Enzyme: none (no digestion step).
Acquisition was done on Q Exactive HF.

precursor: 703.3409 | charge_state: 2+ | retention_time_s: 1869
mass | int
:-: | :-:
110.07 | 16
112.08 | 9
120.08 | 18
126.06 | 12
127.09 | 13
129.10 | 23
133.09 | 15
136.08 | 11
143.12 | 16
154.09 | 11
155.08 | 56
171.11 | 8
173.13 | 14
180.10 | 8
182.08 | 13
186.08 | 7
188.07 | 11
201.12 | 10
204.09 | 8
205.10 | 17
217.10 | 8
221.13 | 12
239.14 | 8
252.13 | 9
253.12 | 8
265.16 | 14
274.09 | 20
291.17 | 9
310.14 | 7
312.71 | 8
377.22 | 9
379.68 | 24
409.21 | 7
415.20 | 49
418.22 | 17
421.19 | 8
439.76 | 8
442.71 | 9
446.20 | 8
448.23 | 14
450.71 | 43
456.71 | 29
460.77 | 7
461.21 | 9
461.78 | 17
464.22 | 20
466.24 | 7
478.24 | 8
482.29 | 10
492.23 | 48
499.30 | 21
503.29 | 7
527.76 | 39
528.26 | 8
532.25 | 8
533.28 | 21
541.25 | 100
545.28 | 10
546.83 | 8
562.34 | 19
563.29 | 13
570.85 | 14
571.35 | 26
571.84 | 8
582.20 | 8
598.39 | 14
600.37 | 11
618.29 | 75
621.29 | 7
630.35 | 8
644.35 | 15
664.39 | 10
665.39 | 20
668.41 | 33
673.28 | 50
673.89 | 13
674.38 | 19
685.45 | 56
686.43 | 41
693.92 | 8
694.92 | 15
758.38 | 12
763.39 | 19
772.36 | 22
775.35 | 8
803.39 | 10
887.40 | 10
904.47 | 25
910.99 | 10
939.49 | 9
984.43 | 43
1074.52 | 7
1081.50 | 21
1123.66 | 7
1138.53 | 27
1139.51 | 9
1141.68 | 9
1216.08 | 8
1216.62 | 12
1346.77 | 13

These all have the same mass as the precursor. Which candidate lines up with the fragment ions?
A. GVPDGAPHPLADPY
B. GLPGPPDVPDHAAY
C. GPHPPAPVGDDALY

B. How many b and y ions match? 1 for A, 12 for B and 2 for C.

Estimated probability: 99%
What each peak is: {"110.07": "immonium H", "136.08": "immonium Y", "143.12": "a2+", "171.11": "b2+", "182.08": "y1+", "252.13": "int(PGP)", "253.12": "y2+", "310.14": "int(PPD)", "409.21": "int(PPDV)", "421.19": "int(PDHA)", "461.21": "y4+", "464.22": "int(PGPPD)", "532.25": "y10-H2O++", "541.25": "y10++", "563.29": "int(PGPPDV)", "618.29": "y12++", "621.29": "int(PPDVPD)", "673.28": "y6+", "772.36": "y7+", "887.40": "y8+", "984.43": "y9+", "1081.50": "y10+", "1138.53": "y11+"}